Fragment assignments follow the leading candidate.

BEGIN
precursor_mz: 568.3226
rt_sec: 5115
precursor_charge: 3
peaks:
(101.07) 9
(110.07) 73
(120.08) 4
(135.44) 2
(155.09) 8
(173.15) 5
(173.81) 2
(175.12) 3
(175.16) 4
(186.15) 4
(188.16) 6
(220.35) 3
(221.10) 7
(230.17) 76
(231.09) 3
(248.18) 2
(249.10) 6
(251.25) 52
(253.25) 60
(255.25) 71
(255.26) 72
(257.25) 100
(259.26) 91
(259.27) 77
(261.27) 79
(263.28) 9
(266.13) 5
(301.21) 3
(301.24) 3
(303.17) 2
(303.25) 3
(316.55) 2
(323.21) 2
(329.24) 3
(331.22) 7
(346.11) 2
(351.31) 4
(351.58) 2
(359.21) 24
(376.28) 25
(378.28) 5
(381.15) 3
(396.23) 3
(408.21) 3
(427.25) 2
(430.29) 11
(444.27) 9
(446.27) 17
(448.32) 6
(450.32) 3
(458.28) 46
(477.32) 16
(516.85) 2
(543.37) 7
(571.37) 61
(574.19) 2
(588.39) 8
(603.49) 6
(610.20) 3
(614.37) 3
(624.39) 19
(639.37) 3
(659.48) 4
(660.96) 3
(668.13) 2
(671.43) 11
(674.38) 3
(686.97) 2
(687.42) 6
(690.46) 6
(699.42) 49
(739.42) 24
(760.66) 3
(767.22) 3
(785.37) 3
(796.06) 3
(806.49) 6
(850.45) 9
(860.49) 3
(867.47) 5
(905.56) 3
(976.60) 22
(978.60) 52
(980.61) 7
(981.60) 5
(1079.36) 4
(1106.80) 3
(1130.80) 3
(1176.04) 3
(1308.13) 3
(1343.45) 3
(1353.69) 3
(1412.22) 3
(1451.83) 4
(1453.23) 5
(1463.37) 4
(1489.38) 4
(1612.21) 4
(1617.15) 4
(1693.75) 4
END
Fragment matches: 376.28 is y1 +K[+229.1629]; 477.32 is y2 +T; 624.39 is y3 +F; 739.42 is y4 +D; 867.47 is y5 +Q; 359.21 is b1 +[+229.1629]-E; 458.28 is b2 +V; 571.37 is b3 +L; 699.42 is b4 +Q; 850.45 is y5-NH3; 331.22 is a1; 430.29 is a2; 543.37 is a3; 671.43 is a4; 381.15 is internal HQD; 101.07 is immonium Q; 110.07 is immonium H; 120.08 is immonium F; 230.17 is whole tag
ID: [+229.1629]-EVLQHQDFTK[+229.1629]
Est. probability: 99%
Chemical formula: C71[13C]8H125N17[15N]2O22
Backbone bonds with an ion: 9 of 9
Protein match: EH domain-containing protein 1 (MGAL_10B084534, A0A8B6D865)
Protein positions: 437-446
Organism: Mytilus galloprovincialis
Stretches of unproven order: none

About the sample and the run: Species of origin: Mytilus galloprovincialis. Sample details: material: oocytes; multiplexed conditions: seawater control, DMSO 1.5 M, ethylene glycol 1.5 M, each cryoprotectant with flash freezing or monitored slow freezing; fraction: 4. The digesting enzyme was trypsin. The data come from LTQ Orbitrap Elite.